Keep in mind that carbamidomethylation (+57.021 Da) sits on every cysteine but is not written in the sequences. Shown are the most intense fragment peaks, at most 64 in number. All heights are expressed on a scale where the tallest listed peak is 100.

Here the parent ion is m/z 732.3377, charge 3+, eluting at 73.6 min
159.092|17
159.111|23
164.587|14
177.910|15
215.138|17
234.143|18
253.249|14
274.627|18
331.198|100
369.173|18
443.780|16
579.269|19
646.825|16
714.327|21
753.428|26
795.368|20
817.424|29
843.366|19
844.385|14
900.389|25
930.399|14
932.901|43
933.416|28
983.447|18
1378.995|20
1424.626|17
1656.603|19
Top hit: AGNRWEEGKEGWYWDPSK [90%]
Modified residues: none
Elemental formula: C100H135N27O30
Calculated monoisotopic mass: 2193.9868 Da
Matched intensity: 46%
Bonds covered: 7 of 17
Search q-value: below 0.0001
Protein match: NADPH-dependent aldo-keto reductase (BATR1942_10100, A0ABM5LYE0)
Location: 77-94
Measured neutral mass: 2193.991 Da
Marked peaks:
mz,ion
331.20,y3
932.90,b15^2+
900.39,b8
714.33,b6
795.37,y6
579.27,b10^2+
843.37,b7
234.14,y2
159.09,Imm-W

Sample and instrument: The biological material was derived from Bacillus atrophaeus ATCC 9372. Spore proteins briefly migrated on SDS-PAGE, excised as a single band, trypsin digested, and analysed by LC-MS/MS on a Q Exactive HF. Sample conditions: strain: ATCC 9372; material: spores; extract: SDS-PAGE single band, trypsin digest. The protease here was trypsin. The data come from Q Exactive HF.